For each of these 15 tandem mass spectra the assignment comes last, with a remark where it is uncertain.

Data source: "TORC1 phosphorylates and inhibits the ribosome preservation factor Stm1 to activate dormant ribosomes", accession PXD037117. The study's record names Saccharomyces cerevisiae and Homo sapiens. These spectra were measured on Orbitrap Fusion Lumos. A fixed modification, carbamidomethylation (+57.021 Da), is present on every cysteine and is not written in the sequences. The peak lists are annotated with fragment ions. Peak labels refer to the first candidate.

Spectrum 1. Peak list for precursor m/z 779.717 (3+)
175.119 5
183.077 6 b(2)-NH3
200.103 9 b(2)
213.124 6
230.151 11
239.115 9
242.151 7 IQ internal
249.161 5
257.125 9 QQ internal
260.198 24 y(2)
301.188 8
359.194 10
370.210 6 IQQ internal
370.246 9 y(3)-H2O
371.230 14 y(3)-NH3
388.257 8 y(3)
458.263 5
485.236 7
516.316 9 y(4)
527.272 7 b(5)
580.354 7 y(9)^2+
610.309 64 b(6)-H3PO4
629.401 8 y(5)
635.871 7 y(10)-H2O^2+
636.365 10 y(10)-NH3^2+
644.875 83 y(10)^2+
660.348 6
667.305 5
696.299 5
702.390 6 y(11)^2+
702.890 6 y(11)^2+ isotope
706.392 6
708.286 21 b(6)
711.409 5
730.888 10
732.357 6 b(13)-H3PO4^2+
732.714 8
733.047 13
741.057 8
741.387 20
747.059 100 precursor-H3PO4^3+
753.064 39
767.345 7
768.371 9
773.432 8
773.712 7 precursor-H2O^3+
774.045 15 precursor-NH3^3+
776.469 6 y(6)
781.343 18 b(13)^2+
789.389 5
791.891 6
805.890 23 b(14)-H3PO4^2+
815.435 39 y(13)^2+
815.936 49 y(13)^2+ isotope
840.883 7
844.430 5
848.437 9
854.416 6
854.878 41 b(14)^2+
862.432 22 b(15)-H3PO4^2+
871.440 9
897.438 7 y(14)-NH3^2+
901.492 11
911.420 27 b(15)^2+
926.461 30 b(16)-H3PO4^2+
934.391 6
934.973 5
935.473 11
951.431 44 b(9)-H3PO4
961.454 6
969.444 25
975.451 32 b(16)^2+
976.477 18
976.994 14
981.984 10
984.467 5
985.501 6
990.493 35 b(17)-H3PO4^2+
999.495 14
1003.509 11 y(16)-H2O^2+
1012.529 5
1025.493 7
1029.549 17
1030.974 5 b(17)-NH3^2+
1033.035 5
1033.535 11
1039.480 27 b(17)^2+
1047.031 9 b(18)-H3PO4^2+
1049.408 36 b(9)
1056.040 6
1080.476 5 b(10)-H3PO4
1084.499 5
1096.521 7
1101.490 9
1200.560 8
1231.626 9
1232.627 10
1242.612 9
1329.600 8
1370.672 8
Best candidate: AQNGRT(ph)PEDERNLFIQQIK
Assignment confidence: 0.99

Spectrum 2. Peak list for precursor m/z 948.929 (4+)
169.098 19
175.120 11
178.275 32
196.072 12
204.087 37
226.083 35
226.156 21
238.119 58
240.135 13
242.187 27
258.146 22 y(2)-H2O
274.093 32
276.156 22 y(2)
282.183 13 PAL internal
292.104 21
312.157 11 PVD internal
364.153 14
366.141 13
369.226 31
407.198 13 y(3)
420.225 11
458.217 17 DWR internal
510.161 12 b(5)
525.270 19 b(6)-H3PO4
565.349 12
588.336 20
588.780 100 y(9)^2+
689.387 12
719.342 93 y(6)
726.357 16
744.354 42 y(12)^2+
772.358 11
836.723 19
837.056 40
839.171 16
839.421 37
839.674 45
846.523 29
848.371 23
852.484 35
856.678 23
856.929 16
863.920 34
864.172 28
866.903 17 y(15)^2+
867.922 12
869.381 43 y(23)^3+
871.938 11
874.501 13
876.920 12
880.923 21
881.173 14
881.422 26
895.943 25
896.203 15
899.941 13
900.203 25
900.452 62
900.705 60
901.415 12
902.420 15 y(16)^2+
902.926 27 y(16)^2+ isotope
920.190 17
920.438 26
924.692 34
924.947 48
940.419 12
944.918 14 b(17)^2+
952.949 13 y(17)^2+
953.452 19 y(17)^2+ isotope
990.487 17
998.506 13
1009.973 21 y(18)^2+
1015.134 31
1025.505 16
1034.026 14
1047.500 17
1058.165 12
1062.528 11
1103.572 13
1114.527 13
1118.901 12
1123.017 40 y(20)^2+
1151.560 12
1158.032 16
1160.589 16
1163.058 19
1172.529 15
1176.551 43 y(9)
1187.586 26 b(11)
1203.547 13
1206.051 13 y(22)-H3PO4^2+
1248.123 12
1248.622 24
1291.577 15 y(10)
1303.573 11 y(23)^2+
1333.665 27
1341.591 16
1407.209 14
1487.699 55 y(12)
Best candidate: SSS(ph)PALKPKPNPPS(ph)PENTASSAPVDWRDPSQMEK
Assignment confidence: 0.60
Runners-up: SS(ph)SPALKPKPNPPS(ph)PENTASSAPVDWRDPSQMEK - 0.25; S(ph)SSPALKPKPNPPS(ph)PENTASSAPVDWRDPSQMEK - 0.15
The peaks do not settle the modification site.

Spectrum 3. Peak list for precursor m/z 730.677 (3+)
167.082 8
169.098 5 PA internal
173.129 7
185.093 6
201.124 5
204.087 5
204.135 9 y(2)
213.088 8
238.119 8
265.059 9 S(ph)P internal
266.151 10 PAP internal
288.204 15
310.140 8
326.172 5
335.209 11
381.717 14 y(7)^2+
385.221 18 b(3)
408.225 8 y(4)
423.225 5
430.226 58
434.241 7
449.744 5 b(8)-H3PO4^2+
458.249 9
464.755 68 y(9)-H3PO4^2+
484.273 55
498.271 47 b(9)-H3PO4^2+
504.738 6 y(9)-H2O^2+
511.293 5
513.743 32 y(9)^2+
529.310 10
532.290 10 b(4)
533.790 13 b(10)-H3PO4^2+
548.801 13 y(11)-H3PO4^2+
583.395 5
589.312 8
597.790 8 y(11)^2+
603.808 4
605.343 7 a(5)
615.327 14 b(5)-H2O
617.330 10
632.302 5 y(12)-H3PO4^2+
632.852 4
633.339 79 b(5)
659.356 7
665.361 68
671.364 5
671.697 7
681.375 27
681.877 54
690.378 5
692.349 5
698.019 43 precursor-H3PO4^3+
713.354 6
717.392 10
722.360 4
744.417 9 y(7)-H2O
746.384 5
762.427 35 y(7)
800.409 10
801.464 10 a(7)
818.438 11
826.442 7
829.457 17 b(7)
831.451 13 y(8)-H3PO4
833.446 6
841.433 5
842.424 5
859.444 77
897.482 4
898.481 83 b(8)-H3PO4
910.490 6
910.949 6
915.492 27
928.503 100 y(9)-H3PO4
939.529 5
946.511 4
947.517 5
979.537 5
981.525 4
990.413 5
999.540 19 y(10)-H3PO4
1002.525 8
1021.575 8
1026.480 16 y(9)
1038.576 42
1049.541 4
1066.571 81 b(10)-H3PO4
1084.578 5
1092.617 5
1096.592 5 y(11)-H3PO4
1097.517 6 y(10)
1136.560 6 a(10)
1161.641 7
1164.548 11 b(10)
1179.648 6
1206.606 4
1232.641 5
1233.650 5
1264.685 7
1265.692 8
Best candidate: RIDFTPVS(ph)PAPS(ph)PTRGFGK
Assignment confidence: 0.99

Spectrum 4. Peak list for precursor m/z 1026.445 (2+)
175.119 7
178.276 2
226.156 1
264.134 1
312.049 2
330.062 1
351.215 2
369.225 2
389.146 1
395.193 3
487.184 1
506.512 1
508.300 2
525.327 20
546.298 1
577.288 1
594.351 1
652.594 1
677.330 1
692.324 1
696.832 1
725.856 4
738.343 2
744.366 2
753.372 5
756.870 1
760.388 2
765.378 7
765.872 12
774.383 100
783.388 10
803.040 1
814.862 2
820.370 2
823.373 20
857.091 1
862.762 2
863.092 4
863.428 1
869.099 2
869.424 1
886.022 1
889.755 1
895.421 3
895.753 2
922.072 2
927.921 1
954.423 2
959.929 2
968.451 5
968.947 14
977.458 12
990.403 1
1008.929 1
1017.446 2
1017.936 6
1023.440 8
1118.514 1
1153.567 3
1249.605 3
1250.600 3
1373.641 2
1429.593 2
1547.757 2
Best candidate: unassigned

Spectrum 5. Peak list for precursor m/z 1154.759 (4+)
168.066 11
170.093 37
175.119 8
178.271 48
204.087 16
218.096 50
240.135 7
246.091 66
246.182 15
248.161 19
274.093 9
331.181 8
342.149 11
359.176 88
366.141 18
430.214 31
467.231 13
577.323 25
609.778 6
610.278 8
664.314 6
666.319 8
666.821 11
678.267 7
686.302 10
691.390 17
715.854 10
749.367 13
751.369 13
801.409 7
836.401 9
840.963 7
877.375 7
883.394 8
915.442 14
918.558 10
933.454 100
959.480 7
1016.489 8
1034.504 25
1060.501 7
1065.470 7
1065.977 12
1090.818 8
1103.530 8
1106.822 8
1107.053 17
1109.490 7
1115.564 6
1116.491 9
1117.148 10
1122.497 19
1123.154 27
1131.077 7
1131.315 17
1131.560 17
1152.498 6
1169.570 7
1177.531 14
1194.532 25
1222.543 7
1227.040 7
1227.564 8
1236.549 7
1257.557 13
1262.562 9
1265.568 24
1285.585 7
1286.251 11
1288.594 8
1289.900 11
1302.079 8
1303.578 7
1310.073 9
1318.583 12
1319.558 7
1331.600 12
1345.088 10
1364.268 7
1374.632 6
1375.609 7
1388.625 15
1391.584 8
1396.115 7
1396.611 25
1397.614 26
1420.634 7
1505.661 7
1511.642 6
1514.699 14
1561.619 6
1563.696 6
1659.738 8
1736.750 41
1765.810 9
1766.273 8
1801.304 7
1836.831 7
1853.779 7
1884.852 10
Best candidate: unknown

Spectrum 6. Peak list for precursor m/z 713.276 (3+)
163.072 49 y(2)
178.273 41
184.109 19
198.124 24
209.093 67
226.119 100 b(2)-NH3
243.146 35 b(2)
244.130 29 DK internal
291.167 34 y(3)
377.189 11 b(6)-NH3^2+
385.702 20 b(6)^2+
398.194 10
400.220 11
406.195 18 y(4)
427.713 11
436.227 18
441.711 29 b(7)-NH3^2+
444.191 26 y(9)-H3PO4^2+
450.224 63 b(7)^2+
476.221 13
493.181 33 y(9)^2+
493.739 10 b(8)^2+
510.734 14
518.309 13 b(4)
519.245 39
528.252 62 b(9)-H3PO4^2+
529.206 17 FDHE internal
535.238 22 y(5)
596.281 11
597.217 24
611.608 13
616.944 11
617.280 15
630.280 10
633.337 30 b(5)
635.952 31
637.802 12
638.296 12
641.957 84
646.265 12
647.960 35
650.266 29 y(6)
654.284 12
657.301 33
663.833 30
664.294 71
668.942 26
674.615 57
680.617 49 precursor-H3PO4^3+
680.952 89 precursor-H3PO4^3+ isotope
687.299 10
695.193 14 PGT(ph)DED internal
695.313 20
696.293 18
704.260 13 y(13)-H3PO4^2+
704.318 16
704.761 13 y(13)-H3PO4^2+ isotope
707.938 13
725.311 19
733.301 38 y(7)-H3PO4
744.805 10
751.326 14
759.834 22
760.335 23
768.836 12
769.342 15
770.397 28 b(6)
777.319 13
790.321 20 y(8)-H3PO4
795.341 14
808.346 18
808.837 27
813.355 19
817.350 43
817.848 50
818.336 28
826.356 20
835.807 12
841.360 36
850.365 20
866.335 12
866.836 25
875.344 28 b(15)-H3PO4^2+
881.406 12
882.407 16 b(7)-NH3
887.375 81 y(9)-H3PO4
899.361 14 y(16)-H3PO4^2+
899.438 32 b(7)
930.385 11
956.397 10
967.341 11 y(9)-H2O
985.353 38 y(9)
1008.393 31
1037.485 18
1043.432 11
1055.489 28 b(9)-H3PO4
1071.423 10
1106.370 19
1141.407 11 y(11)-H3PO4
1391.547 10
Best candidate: NKKFDHESS(ph)PGT(ph)DEDKSG
Assignment confidence: 0.95

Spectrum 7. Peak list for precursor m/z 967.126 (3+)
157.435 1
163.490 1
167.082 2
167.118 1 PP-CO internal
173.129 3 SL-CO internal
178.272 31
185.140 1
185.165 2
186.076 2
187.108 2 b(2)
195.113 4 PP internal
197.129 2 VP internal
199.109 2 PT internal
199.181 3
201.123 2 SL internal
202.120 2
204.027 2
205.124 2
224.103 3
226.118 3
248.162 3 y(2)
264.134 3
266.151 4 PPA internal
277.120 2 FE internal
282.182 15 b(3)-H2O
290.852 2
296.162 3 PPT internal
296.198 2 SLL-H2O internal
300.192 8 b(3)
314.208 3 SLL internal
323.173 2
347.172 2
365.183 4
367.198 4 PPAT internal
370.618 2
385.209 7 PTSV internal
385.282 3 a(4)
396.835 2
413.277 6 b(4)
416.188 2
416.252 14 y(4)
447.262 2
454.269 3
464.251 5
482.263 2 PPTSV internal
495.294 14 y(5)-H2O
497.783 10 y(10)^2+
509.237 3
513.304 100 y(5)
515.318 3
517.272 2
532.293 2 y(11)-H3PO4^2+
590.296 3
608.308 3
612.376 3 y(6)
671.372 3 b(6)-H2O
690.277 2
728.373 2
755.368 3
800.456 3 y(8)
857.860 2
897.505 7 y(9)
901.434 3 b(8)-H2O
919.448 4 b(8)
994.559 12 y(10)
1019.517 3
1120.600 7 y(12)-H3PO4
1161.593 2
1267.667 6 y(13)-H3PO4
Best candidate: VSLLFEDDVDSGGSLFGS(ph)PPTSVPPATK
Assignment confidence: 0.98

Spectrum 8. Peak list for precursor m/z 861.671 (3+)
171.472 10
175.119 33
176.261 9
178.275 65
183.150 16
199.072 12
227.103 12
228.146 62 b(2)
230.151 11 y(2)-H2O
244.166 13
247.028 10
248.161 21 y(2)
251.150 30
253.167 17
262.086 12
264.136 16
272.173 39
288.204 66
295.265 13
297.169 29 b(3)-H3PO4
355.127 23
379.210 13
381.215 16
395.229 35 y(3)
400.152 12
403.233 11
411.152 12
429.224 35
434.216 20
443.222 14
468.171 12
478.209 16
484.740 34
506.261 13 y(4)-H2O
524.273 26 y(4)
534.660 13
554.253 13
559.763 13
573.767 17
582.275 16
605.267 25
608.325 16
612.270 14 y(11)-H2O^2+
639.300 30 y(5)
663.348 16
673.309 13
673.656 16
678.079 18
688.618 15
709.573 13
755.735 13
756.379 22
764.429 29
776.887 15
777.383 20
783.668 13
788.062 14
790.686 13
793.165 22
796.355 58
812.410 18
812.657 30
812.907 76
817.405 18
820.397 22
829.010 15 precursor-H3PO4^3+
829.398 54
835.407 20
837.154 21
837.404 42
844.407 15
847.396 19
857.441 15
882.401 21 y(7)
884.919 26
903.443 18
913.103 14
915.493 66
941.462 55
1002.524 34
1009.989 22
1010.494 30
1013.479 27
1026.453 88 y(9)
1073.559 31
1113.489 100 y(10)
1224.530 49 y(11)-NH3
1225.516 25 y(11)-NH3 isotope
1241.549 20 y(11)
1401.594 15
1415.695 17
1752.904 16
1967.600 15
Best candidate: RAS(ph)S(ph)KGGGGYTCQSGSGWDEFTK
Assignment confidence: 0.50
Runners-up: RAS(ph)SKGGGGYT(ph)CQSGSGWDEFTK - 0.25; RASS(ph)KGGGGYT(ph)CQSGSGWDEFTK - 0.10; RAS(ph)SKGGGGY(ph)TCQSGSGWDEFTK - 0.05
The peaks do not settle the modification site.

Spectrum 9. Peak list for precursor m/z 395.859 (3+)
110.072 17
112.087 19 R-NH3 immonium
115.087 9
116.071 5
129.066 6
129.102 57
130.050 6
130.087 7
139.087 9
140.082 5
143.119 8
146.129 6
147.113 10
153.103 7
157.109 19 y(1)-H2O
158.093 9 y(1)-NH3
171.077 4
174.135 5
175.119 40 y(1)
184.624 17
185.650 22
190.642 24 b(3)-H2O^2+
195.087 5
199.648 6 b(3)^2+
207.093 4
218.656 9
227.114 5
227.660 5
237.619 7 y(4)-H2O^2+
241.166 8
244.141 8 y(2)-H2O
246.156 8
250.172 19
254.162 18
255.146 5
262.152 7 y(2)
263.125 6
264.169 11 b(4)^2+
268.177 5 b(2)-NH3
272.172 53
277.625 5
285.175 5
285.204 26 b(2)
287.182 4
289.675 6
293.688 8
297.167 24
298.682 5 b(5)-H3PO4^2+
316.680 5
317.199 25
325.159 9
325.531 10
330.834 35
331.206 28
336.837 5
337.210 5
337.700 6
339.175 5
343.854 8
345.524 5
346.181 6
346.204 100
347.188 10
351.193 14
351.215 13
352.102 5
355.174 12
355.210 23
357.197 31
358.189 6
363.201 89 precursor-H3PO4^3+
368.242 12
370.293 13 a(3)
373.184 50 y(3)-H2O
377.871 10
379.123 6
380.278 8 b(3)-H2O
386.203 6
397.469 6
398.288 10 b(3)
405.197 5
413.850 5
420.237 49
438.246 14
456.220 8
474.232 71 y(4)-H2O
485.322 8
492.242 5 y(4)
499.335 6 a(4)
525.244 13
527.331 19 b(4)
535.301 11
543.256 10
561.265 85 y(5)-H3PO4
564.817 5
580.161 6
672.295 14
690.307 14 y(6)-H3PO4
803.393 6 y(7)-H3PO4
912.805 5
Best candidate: RKLES(ph)TESR
Assignment confidence: 0.45
Runners-up: RKLESTES(ph)R - 0.40; RKLEST(ph)ESR - 0.15
The peaks do not settle the modification site.

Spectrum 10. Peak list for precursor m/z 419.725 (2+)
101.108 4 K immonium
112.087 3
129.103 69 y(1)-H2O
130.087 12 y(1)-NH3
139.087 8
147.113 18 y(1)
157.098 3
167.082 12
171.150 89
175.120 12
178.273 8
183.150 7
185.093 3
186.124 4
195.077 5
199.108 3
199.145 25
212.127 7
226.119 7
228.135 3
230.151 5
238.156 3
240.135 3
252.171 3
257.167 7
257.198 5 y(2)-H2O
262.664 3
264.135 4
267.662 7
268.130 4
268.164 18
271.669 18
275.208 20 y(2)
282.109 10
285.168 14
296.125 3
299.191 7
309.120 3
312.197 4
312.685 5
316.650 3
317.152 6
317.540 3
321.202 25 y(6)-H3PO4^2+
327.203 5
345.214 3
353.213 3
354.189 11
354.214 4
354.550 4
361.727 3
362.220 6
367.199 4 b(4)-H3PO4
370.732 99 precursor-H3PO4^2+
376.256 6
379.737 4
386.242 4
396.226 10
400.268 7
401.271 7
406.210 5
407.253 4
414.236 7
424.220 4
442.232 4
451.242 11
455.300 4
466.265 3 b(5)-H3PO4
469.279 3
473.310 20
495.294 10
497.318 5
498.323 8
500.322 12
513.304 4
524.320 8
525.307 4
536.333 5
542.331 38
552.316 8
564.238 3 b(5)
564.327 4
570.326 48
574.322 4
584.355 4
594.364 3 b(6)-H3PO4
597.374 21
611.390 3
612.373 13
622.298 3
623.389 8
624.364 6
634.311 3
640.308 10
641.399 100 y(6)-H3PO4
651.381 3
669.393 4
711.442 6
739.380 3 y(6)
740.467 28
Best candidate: VPS(ph)TVKK
Assignment confidence: 0.85
Runners-up: VPST(ph)VKK - 0.15
The peaks do not settle the modification site.

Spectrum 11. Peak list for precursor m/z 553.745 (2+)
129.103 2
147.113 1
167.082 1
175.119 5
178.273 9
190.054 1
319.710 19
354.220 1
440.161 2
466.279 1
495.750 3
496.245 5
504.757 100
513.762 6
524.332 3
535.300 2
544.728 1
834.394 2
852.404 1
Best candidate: no peptide assigned

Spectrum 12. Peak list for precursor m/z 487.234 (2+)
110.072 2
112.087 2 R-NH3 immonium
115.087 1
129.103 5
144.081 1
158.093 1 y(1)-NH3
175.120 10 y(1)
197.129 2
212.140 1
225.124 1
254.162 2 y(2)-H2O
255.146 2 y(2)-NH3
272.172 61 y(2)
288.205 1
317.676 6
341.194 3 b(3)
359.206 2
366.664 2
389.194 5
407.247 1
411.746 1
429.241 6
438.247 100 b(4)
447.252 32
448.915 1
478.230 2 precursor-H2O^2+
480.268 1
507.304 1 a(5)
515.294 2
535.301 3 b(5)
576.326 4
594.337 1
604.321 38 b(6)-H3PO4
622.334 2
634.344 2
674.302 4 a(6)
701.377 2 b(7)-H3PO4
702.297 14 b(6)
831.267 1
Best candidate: RSPPPS(ph)PR
Assignment confidence: 0.85
Runners-up: RS(ph)PPPSPR - 0.15
The peaks do not settle the modification site.

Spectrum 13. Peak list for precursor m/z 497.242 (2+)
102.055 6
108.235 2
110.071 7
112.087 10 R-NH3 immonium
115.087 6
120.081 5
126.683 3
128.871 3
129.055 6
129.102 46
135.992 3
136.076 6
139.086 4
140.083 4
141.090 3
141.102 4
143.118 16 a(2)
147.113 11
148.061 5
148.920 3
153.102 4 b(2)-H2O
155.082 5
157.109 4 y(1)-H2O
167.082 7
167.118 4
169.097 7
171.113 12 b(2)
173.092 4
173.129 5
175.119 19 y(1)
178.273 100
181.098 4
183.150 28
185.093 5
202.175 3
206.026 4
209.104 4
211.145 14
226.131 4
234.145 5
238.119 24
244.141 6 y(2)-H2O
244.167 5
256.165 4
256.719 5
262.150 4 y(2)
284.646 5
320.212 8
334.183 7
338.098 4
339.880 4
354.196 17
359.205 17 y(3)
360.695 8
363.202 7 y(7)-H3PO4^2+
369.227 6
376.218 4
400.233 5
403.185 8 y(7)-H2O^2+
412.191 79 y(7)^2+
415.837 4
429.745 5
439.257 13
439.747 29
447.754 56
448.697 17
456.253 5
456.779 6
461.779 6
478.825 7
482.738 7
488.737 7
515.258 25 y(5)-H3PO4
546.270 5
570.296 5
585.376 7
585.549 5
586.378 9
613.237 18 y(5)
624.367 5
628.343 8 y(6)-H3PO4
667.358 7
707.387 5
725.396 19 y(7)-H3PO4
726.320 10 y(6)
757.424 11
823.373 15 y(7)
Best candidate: LGPLSS(ph)PSR
Assignment confidence: 0.55
Runners-up: LGPLS(ph)SPSR - 0.45
The peaks do not settle the modification site.

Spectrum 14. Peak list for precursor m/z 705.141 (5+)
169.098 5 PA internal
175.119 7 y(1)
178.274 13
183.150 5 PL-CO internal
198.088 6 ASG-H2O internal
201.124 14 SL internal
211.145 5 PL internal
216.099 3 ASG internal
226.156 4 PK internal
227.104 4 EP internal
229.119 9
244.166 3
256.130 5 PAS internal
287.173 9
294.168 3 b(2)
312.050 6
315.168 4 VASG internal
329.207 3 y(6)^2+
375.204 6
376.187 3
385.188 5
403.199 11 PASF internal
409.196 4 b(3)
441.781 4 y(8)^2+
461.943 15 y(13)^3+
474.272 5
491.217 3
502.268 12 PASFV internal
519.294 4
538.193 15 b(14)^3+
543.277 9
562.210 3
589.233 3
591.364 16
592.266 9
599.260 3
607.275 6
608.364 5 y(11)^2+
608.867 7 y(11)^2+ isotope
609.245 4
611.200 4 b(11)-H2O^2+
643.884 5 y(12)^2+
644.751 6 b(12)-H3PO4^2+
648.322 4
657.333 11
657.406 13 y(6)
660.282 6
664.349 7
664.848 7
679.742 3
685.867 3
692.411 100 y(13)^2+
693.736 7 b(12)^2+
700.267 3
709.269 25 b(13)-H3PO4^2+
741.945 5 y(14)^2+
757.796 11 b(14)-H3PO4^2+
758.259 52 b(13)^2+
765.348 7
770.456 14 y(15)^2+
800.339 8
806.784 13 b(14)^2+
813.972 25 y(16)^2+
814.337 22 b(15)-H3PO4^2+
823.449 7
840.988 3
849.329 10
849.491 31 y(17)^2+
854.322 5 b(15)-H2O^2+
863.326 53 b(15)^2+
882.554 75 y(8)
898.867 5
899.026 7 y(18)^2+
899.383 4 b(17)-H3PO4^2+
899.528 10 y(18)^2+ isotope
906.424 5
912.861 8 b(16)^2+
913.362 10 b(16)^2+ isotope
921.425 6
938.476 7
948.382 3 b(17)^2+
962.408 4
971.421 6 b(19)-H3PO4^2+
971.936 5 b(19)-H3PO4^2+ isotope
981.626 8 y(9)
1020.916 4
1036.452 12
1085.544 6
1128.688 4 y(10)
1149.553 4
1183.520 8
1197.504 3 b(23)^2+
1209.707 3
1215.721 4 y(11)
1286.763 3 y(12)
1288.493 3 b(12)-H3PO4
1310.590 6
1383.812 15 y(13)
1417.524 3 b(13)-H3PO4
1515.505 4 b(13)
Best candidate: RHDS(ph)SGSGHS(ph)AFEPLVASGVPASFVPKPGSLKR
Assignment confidence: 0.30
Runners-up: RHDSS(ph)GSGHS(ph)AFEPLVASGVPASFVPKPGSLKR - 0.20; RHDSSGS(ph)GHS(ph)AFEPLVASGVPASFVPKPGSLKR - 0.15; RHDS(ph)SGS(ph)GHSAFEPLVASGVPASFVPKPGSLKR - 0.15
The peaks do not settle the modification site.

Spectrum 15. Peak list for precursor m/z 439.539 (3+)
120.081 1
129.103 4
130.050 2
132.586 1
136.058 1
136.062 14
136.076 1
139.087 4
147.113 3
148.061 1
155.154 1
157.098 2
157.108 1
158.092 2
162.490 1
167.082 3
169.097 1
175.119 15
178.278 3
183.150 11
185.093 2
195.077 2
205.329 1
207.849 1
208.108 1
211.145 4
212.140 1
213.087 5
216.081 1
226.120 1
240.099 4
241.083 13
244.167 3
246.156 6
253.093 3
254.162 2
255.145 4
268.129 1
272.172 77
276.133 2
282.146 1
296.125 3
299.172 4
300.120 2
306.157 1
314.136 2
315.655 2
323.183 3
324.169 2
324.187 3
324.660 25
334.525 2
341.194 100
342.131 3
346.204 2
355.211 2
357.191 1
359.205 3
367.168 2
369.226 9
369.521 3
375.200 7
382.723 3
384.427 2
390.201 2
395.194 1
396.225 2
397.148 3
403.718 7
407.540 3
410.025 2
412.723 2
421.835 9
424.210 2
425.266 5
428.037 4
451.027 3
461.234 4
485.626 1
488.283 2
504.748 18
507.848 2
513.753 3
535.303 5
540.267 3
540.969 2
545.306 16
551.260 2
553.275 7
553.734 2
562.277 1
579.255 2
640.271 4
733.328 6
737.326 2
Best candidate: no confident match